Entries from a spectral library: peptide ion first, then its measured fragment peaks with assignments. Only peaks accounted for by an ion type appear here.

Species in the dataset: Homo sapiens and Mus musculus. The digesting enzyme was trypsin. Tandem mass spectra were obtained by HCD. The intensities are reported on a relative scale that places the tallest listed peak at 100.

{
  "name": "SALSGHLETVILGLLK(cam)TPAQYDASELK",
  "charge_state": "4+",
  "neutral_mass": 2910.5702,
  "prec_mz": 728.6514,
  "peakList": [[101.071, 12, "imm Q"], [110.072, 9, "imm H"], [129.102, 18, "y(1)-H2O+"], [130.086, 9, "y(1)-NH3+"], [131.082, 24, "a(2)+"], [136.076, 27, "imm Y"], [141.102, 19, "PA-CO internal"], [143.118, 11, "LG-CO internal"], [147.113, 18, "y(1)+"], [159.077, 18, "b(2)+"], [169.097, 30, "PA internal"], [171.113, 11, "LG internal"], [173.129, 10, "LS-CO internal"], [199.181, 19, "IL-CO internal"], [201.123, 14, "LS internal"], [227.175, 11, "IL internal"], [260.197, 27, "y(2)+"], [270.145, 9, "TPA internal"], [284.197, 24, "ILG internal"], [297.156, 8, "PAQ internal"], [299.208, 16, "LK(cam) internal"], [400.256, 10, "LK(cam)T internal"], [448.727, 7, "b(9)++"], [476.271, 14, "y(4)+"], [489.256, 13, "b(10)-H2O++"], [498.262, 10, "b(10)++"], [547.308, 26, "y(5)+"], [561.275, 8, "y(10)++"], [662.335, 24, "y(6)+"], [666.353, 14, "b(7)+"], [704.359, 21, "y(12)++"], [760.902, 12, "y(13)++"], [795.399, 21, "b(8)+"], [817.445, 8, "y(14)++"], [825.397, 33, "y(7)+"], [836.951, 8, "y(15)-H2O++"], [845.954, 59, "y(15)++"], [878.435, 37, "b(9)-H2O+"], [896.445, 45, "b(9)+"], [902.498, 24, "y(16)++"], [936.425, 7, "y(8)-NH3+"], [953.453, 11, "y(8)+"], [967.519, 7, "a(10)+"], [977.504, 54, "b(10)-H2O+"], [995.515, 81, "b(10)+"], [1024.493, 8, "y(9)+"], [1108.600, 52, "b(11)+"], [1121.547, 100, "y(10)+"], [1222.595, 45, "y(11)+"], [1278.702, 8, "b(13)+"], [1407.714, 9, "y(12)+"]]
}
Estimated confidence: 0.90